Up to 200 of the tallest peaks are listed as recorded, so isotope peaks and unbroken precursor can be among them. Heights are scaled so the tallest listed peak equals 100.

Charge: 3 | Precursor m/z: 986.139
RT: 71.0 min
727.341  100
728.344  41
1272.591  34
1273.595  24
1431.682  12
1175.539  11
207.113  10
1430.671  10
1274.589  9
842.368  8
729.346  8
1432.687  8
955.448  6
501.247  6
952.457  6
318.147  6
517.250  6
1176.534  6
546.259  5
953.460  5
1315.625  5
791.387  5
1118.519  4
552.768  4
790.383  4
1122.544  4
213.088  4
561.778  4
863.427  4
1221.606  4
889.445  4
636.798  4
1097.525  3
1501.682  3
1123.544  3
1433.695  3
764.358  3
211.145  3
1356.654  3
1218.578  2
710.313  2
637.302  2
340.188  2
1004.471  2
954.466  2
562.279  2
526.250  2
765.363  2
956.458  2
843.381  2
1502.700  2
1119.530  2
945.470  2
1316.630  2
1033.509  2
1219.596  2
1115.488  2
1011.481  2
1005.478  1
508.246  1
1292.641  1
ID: SFPIEGETHVSTAVAGTPGYLDPEYYR
Conf.: good, 90%
PTMs: none | Matched intensity: 80% | Backbone bonds with an ion: 11 of 26 | Neutral mass: 2955.395 Da | Residues whose order the peaks leave open: S1-V10, S11-A13, G16-T17, P23-E24, Y25-R27
Fragment matches: a2 at 207.113, int. PI at 211.145, int. DP at 213.088, int. PGY at 318.147, int. PIE at 340.188, y3 at 501.247, int. PIEGE at 526.250, int. PGYLD at 546.259, y10++ at 636.798, y10++ M+1 at 637.302, y5-NH3 at 710.313, y5 at 727.341, y5 M+1 at 728.344, y5 M+2 at 729.346, y6 at 842.368, y7 at 955.448, y7 M+1 at 956.458, b10 at 1097.525, y8 at 1118.519, y8 M+1 at 1119.530, y9 at 1175.539, y9 M+1 at 1176.534, y10 at 1272.591, y10 M+1 at 1273.595, y10 M+2 at 1274.589, b13 at 1356.654, y12 at 1430.671, y12 M+1 at 1431.682, y12 M+2 at 1432.687, y12 M+3 at 1433.695, y13 at 1501.682

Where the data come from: The sample derives from Arabidopsis thaliana. Sample details: strain: Col-0; material: roots; treatment: naphthyl acetic acid; dose: 5 µM; time: 3 days after treatment (17 days growth); medium: 0.3x Murashige and Skoog, 1% sucrose, liquid; extract: anti-GFP co-immunoprecipitation of crosslinked microsomes. The digestion used trypsin. MS instrument: Q Exactive.